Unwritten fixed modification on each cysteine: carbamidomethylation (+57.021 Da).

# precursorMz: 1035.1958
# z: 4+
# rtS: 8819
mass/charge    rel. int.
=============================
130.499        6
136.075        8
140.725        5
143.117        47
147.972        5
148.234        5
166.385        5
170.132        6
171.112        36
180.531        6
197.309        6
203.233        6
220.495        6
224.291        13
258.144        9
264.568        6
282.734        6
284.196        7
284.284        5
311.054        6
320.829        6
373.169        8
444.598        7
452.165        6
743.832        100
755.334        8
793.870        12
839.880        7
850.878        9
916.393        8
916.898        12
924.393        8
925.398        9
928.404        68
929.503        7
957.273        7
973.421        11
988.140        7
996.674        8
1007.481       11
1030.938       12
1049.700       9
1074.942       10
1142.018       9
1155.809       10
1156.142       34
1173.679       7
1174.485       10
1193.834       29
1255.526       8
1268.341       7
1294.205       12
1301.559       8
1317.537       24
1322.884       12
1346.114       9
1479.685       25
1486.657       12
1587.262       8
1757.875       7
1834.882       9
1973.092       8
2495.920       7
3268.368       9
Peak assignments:
1486.657,y14
743.832,y14++
850.878,y16++ +DV
973.421,y18++ +NM
1030.938,y19++ +D
1174.485,y22++ +AES
1155.809,y32+++
1255.526,y34+++ +WI
1322.884,y36+++ +SD
171.112,b2 +AV
258.144,b3 +S
373.169,b4 +D
916.393,b8
1317.537,b24-NH3++
143.117,a2
1156.142,y32+++ iso1
Possible peptides:
#1 AVSDWIDEQEKGSSEQAESDNMDVPPEDDSKEGAGEQK as its M+1 isotope (fairly high)
Formula: C168H258N46O74S
Theoretical neutral mass: 4135.7560 Da
Matched intensity: 43%
Bonds covered: 10 of 37
Protein: Interleukin enhancer-binding factor 3 (ILF3, Q12906)

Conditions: Source organism: Homo sapiens. Recorded for this sample: material: cells; strain: 143B.TK- and its rho0 derivative (mixed); method: SILAC labelling, Q Exactive; silac mix: rho0 cells versus parental 143B.TK- cells; fraction: pH 3. Peptides were generated by digestion with trypsin. MS2 fragmentation method: HCD.